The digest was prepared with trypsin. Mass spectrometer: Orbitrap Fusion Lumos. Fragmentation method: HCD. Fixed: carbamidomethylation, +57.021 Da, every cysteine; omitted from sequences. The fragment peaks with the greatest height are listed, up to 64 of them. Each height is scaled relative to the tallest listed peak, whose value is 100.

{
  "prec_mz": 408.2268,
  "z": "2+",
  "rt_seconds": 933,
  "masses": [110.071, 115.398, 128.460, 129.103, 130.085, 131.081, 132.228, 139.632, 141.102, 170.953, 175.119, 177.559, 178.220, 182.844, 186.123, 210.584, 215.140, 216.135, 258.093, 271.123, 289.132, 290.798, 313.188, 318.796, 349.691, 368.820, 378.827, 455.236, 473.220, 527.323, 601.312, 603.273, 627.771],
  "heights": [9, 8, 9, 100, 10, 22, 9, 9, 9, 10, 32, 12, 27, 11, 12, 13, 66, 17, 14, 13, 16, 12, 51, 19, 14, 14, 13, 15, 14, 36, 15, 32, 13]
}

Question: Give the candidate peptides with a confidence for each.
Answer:
  KCPSKPV, probability 95%

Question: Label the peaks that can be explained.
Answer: 215.140 is y2; 271.123 is b2-H2O; 289.132 is b2; 313.188 is internal PSK; 349.691 is b6++; 473.220 is b4; 527.323 is y5; 601.312 is b5

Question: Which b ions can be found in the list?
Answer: b2, b4, b5 and b6.

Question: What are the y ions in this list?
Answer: y2 and y5.

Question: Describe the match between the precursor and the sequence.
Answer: Since the calculated m/z is 408.2258, the error works out to +2.4 ppm.

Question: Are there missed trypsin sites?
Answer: 1; cleavage was missed after K1.